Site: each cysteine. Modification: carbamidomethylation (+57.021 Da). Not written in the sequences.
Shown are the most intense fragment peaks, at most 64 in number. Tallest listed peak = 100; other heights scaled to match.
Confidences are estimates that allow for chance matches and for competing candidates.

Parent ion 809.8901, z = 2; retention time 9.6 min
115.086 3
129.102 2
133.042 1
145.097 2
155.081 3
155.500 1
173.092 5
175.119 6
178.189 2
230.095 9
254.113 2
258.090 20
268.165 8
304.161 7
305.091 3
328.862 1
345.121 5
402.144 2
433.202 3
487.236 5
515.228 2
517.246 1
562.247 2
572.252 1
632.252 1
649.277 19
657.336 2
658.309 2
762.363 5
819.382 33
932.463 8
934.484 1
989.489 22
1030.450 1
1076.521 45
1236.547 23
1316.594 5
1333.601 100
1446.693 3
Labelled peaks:
1333.601 → y12
1076.521 → y10
819.382 → y7
1236.547 → y11
989.489 → y9
258.090 → int(PC)
649.277 → y5
230.095 → int(PC-CO)
268.165 → b3-H2O
932.463 → y8
304.161 → y2
175.119 → y1
173.092 → b2
345.121 → int(PCS)
762.363 → y6
433.202 → y3
1446.693 → y13
155.081 → b2-H2O
305.091 → int(CSG)
515.228 → int(PCSGL)
402.144 → int(PCSG)
658.309 → y12-H2O++
562.247 → y4
145.097 → a2
133.042 → imm C(cam)
632.252 → y5-NH3
572.252 → int(PCSGLG)
Ranking:
#1 ATLPCSGLGISEEER | 99%
Formula: C66H111N19O26S; Theoretical neutral mass: 1617.7668 Da; Precursor mass error: -0.7 ppm; Cleavages seen: 13 of 14; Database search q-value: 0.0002; Residues the ladder does not order: A1-T2

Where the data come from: Proteolysis: trypsin. Note that the instrument was Orbitrap Fusion Lumos.